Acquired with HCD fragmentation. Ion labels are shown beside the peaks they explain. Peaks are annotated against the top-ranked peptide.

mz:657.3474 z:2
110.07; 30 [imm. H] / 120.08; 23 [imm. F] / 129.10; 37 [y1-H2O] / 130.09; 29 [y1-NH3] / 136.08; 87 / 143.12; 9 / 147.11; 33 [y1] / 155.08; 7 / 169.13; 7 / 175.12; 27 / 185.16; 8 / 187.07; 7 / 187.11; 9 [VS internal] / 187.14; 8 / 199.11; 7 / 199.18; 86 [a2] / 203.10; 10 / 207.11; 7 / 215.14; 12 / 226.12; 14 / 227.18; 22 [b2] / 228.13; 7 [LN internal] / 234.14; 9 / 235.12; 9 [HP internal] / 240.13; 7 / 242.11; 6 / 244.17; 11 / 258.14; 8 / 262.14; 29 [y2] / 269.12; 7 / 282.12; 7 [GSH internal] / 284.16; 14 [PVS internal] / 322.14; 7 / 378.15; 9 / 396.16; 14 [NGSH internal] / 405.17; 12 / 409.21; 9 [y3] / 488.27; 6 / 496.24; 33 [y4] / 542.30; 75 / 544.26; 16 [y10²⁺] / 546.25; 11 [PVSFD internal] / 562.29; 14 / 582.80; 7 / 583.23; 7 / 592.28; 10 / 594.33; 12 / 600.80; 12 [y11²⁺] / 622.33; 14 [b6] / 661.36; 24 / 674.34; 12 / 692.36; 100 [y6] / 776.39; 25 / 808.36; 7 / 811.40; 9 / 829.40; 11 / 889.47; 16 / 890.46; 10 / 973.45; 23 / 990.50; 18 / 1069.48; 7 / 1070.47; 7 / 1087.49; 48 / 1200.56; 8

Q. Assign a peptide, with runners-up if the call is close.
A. ILNGSHPVSFDK
Confidence: 99%

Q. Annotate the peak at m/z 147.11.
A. m/z 147.11, ion y1, the last residue (K), charge 1+.